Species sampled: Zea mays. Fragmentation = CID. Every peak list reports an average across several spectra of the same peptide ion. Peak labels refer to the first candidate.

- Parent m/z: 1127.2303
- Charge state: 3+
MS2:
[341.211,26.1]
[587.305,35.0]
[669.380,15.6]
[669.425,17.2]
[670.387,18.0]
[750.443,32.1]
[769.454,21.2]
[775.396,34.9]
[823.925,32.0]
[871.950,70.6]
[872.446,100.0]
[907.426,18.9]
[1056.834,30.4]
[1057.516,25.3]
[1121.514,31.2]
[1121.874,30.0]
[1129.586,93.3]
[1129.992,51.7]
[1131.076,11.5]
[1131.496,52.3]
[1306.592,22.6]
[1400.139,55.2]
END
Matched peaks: 341.211 b3, 587.305 y5, 669.380 b7, 750.443 b8-H2O, 871.950 y18++, 872.446 y18++ isotope, 907.426 b18-H2O++, 1306.592 y26++
Best match: LVQGLASVSDDDQTHAPPPPPPSAATTAADTVPR
Conf.: 60%
Other candidates: something else (40%)